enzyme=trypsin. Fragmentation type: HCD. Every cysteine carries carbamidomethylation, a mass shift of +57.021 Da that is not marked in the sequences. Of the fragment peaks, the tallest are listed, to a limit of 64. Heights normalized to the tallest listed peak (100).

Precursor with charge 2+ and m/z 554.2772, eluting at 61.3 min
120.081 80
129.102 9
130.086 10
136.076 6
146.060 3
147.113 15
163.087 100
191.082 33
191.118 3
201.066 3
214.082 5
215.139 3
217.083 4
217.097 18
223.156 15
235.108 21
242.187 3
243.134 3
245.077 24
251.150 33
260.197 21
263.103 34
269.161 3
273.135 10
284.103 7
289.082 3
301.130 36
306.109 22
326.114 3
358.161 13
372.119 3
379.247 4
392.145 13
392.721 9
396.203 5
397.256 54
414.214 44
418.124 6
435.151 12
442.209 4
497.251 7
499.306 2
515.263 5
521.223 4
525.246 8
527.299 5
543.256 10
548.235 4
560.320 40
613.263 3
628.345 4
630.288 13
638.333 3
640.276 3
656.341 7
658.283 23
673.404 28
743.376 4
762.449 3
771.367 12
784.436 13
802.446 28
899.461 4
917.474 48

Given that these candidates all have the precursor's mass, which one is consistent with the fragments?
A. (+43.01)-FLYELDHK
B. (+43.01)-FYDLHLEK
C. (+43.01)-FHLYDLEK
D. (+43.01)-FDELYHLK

Answer: D

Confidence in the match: 99%
Annotated peaks: y1 147.113; y2 260.197; y3 397.256; y4 560.320; y5 673.404; y6 802.446; y7 917.474; b1 191.082; b2 306.109; b3 435.151; b4 548.235; y1-18 129.102; y1-17 130.086; y2-18 242.187; y3-18 379.247; y6-18 784.436; y6-18^2 392.721; y7-18 899.461; a1 163.087; internal EL-28 215.139; internal DE-28 217.083; internal HL-28 223.156; internal EL 243.134; internal DE 245.077; internal HL 251.150; internal YH-28 273.135; internal YH 301.130; internal DEL 358.161; internal LYH 414.214; internal DELY 521.223; internal LYHL 527.299; internal ELYH 543.256; imm F 120.081; imm Y 136.076